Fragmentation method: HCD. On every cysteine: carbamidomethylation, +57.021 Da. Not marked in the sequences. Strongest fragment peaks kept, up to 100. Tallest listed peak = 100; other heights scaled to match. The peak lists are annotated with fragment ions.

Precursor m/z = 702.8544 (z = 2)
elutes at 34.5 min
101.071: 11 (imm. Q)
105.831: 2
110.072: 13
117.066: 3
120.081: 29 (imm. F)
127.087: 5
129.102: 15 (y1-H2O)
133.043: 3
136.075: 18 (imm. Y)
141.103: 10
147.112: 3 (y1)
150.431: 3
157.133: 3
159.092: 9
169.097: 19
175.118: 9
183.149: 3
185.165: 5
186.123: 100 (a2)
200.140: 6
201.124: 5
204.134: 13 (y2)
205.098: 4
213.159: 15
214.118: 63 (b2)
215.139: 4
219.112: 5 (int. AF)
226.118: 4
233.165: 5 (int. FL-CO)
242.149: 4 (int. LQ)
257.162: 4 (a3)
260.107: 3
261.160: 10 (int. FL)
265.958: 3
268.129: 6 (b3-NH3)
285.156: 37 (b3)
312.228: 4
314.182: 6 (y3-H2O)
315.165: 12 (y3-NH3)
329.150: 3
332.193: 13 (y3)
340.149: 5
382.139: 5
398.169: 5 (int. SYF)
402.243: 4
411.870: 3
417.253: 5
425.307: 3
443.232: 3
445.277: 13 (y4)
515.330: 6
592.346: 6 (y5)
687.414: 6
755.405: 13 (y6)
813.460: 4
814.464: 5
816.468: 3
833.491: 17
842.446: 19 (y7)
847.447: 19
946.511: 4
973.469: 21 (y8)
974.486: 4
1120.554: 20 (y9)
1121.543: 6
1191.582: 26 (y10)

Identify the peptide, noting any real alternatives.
{"NVAFMSYFLQGK": "confident"}

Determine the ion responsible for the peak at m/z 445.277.
The ion y4 gives the peak at m/z 445.277; it corresponds to the last 4 residues (LQGK), charge 1+.

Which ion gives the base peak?
You are looking at a2 at m/z 186.123, which corresponds to the first 2 residues (NV), charge 1+, minus CO.